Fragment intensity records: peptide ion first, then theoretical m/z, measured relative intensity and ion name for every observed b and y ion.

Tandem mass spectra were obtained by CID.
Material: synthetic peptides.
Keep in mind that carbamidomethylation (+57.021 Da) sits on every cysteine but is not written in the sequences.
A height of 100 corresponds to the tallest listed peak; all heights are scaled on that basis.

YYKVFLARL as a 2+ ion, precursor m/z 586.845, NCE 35
[619.393, 100] = y5
[718.461, 85] = y6
[423.782, 66] = y7^2
[554.297, 48] = b4
[846.556, 31] = y7
[521.298, 26] = b8^2
[472.324, 18] = y4
[455.229, 14] = b3
[505.313, 12] = y8^2
[359.240, 11] = y3
[327.134, 9] = b2
[701.366, 6] = b5
[814.450, 5] = b6
[288.203, 3] = y2
[885.487, 3] = b7
[1009.619, 1] = y8
[1041.588, 1] = b8
[443.247, 1] = b7^2
[310.200, 1] = y5^2
[351.186, 1] = b5^2
[277.652, 1] = b4^2

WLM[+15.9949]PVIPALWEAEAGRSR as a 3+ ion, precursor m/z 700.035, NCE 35
[826.449, 100] = y15^2
[899.967, 73] = y16^2
[447.206, 22] = b3
[671.847, 11] = y12^2
[300.171, 6] = b2
[956.509, 5] = y17^2
[728.389, 3] = y13^2
[777.923, 3] = y14^2
[273.659, 2] = y5^2
[643.327, 1] = b5
[756.411, 1] = b6
[675.353, 1] = y6
[924.501, 1] = b8
[338.180, 1] = y6^2
[373.699, 1] = y7^2
[438.220, 1] = y8^2
[746.390, 1] = y7
[962.493, 1] = b17^2
[623.320, 1] = y11^2
[531.260, 1] = y9^2
[546.311, 1] = y5
[544.259, 1] = b4
[475.274, 1] = y4
[262.151, 1] = y2
[875.433, 1] = y8
[238.140, 1] = y4^2
[1174.596, 1] = y10
[853.464, 1] = b7
[418.252, 1] = y3
[1037.585, 1] = b9
[1061.512, 1] = y9
[1352.707, 1] = b11
[1245.633, 1] = y11
[1342.686, 1] = y12
[1223.665, 1] = b10
[209.630, 1] = y3^2
[1554.839, 1] = y14
[1552.787, 1] = b13

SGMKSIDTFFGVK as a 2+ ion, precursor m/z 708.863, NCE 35
[1141.625, 100] = y10
[635.810, 93] = b12^2
[1013.530, 68] = y9
[571.316, 39] = y10^2
[1270.614, 35] = b12
[698.387, 29] = y6
[926.498, 20] = y8
[813.414, 20] = y7
[719.339, 12] = b7
[636.836, 12] = y11^2
[586.276, 11] = b11^2
[491.228, 9] = b5
[604.312, 7] = b6
[1171.545, 5] = b11
[665.347, 5] = y12^2
[450.271, 5] = y4
[1114.524, 5] = b10
[404.196, 4] = b4
[967.455, 4] = b9
[303.203, 4] = y3
[1272.666, 4] = y11
[246.181, 3] = y2
[597.340, 3] = y5
[820.387, 3] = b8
[507.269, 2] = y9^2
[276.101, 1] = b3
[407.211, 1] = y7^2
[484.231, 1] = b9^2
[360.173, 1] = b7^2
[349.697, 1] = y6^2

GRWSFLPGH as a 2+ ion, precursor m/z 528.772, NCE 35
[747.394, 100] = b6
[310.151, 58] = y3
[901.468, 24] = b8
[156.077, 14] = y1
[500.262, 13] = y8^2
[423.235, 9] = y4
[634.310, 7] = b5
[213.098, 5] = y2
[400.209, 5] = b3
[487.241, 5] = b4
[844.446, 3] = b7
[422.211, 3] = y7^2
[374.200, 3] = b6^2
[843.415, 3] = y7
[451.238, 2] = b8^2
[214.130, 2] = b2
[657.336, 2] = y6
[570.303, 2] = y5
[244.124, 1] = b4^2
[212.121, 1] = y4^2
[329.171, 1] = y6^2
[999.516, 1] = y8

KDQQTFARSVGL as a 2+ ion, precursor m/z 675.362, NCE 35
[581.304, 100] = b10^2
[850.478, 70] = y8
[1221.622, 64] = y11
[749.430, 50] = y7
[1106.595, 47] = y10
[602.362, 42] = y6
[531.325, 38] = y5
[531.770, 38] = b9^2
[978.537, 33] = y9
[609.815, 24] = b11^2
[488.254, 18] = b8^2
[601.294, 13] = b5
[244.129, 12] = b2
[975.501, 10] = b8
[819.400, 10] = b7
[748.362, 7] = b6
[372.188, 6] = b3
[500.246, 4] = b4
[1062.533, 3] = b9
[1161.601, 3] = b10
[611.315, 3] = y11^2
[375.219, 2] = y7^2
[375.224, 2] = y4
[489.772, 2] = y9^2
[553.801, 2] = y10^2
[288.192, 1] = y3
[1218.623, 1] = b11
[410.203, 1] = b7^2
[189.123, 1] = y2

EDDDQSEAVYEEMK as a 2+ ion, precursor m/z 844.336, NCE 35
[699.302, 100] = y5
[869.407, 47] = y7
[1085.482, 45] = y9
[798.370, 31] = y6
[989.369, 26] = b9
[536.238, 23] = y4
[998.450, 22] = y8
[1152.433, 10] = b10
[890.301, 9] = b8
[819.264, 9] = b7
[603.189, 8] = b5
[1213.541, 8] = y10
[407.196, 6] = y3
[1410.518, 5] = b12
[1443.594, 5] = y12
[1281.475, 4] = b11
[690.221, 4] = b6
[1328.568, 4] = y11
[779.814, 3] = y13^2
[722.301, 3] = y12^2
[1541.558, 3] = b13
[278.153, 3] = y2
[475.131, 2] = b4
[607.274, 2] = y10^2
[664.787, 1] = y11^2
[543.245, 1] = y9^2
[360.104, 1] = b3
[499.729, 1] = y8^2
[435.207, 1] = y7^2
[245.077, 1] = b2

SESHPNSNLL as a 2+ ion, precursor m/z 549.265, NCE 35
[483.717, 100] = b9^2
[966.428, 19] = b9
[853.344, 17] = b8
[427.175, 7] = b8^2
[441.173, 6] = b4
[441.227, 6] = y8^2
[657.357, 6] = y6
[245.186, 5] = y2
[881.448, 4] = y8
[652.269, 2] = b6
[739.301, 2] = b7
[217.082, 2] = b2
[505.749, 1] = y9^2
[359.229, 1] = y3
[794.416, 1] = y7
[446.261, 1] = y4
[304.114, 1] = b3
[370.154, 1] = b7^2
[538.226, 1] = b5
[326.638, 1] = b6^2
[560.304, 1] = y5
[1010.490, 1] = y9

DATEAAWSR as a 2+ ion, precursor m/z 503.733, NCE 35
[410.701, 100] = y7^2
[448.230, 96] = y3
[519.267, 83] = y4
[590.305, 81] = y5
[559.236, 59] = b6
[262.151, 52] = y2
[719.347, 49] = y6
[488.199, 46] = b5
[820.395, 40] = y7
[745.315, 31] = b7
[417.162, 27] = b4
[288.119, 24] = b3
[187.071, 14] = b2
[832.347, 9] = b8
[175.119, 8] = y1
[446.220, 4] = y8^2
[260.137, 3] = y4^2
[360.177, 1] = y6^2

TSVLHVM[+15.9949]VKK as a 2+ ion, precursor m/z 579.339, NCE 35
[757.439, 100] = y6
[870.523, 76] = y7
[485.299, 66] = y8^2
[538.298, 62] = b5
[1011.566, 53] = b9
[883.471, 45] = b8
[620.380, 44] = y5
[288.155, 43] = b3
[435.765, 29] = y7^2
[521.312, 28] = y4
[528.815, 27] = y9^2
[637.367, 26] = b6
[506.286, 19] = b9^2
[784.402, 19] = b7
[379.223, 13] = y6^2
[401.239, 10] = b4
[969.591, 10] = y8
[374.276, 8] = y3
[275.208, 8] = y2
[189.087, 4] = b2
[442.239, 3] = b8^2
[1056.623, 1] = y9
[319.187, 1] = b6^2

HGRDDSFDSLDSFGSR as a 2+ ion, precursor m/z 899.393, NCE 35
[868.416, 100] = y8
[553.273, 86] = y5
[930.370, 85] = b8
[1245.513, 76] = b11
[1217.543, 48] = y11
[581.243, 39] = b5
[1332.545, 14] = b12
[1332.570, 14] = y12
[466.216, 12] = b4
[466.241, 12] = y4
[1130.486, 7] = b10
[1130.511, 7] = y10
[1447.597, 7] = y13
[830.864, 7] = y15^2
[983.443, 5] = y9
[668.275, 5] = b6
[668.300, 5] = y6
[509.205, 4] = b9^2
[815.343, 4] = b7
[802.353, 4] = y14^2
[781.384, 4] = y7
[351.189, 2] = b3
[623.260, 2] = b11^2
[812.337, 2] = b15^2
[768.821, 2] = b14^2
[1623.667, 2] = b15
[492.225, 1] = y9^2
[1479.614, 1] = b13
[1017.402, 1] = b9
[1536.635, 1] = b14
[740.310, 1] = b13^2
[666.776, 1] = b12^2
[666.789, 1] = y12^2
[465.689, 1] = b8^2
[319.172, 1] = y3
[609.275, 1] = y11^2
[724.302, 1] = y13^2
[262.151, 1] = y2

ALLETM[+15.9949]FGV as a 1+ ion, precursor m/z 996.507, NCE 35
[822.407, 100] = b7
[675.338, 53] = b6
[879.428, 46] = b8
[812.386, 37] = y7
[570.259, 32] = y5
[469.212, 16] = y4
[699.302, 12] = y6
[528.303, 12] = b5
[427.255, 2] = b4
[322.176, 2] = y3
[925.470, 1] = y8
[298.213, 1] = b3